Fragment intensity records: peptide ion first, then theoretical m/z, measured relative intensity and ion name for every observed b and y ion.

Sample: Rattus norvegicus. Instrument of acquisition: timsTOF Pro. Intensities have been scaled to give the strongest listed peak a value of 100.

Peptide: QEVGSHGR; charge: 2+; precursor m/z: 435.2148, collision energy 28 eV
232.140 11 y2
258.108 36 b2
369.199 81 y3
456.231 32 y4
513.253 77 y5
612.321 100 y6
695.311 37 b7
741.364 36 y7

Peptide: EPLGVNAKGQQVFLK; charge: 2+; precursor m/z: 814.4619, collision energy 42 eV
260.197 99 y2
397.208 47 b4
407.265 89 y3
496.277 100 b5
506.334 62 y4
610.320 46 b6
634.392 50 y5
681.357 23 b7
762.451 46 y6
809.452 44 b8
819.472 82 y7
947.567 22 y8
1018.604 76 y9
1132.647 32 y10
1368.727 68 b13

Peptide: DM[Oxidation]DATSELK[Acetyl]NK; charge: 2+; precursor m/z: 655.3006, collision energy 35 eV
261.156 36 y2
263.070 38 b2
378.097 82 b3
431.261 27 y3
449.134 36 b4
544.345 30 y4
550.181 22 b5
637.213 19 b6
673.388 25 y5
760.420 100 y6
766.256 20 b7
861.468 67 y7
879.340 24 b8
932.505 39 y8
1047.532 11 y9

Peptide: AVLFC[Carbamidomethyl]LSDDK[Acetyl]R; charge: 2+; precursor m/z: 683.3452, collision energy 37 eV
284.197 33 b3
345.224 65 y2
431.265 28 b4
460.251 43 y3
575.278 38 y4
591.296 28 b5
662.310 87 y5
775.394 60 y6
791.412 11 b7
935.425 55 y7
1021.466 44 b9
1082.494 100 y8
1191.571 23 b10
1195.578 27 y9

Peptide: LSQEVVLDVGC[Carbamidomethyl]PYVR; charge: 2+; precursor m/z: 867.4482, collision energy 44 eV
329.182 46 b3
437.251 40 y3
458.225 100 b4
534.303 59 y4
557.293 29 b5
656.361 39 b6
694.334 61 y5
751.356 84 y6
769.445 30 b7
850.424 76 y7
884.472 29 b8
965.451 19 y8
983.541 29 b9
1040.562 6 b10
1078.535 68 y9
1177.603 45 y10
1276.672 9 y11
1405.714 26 y12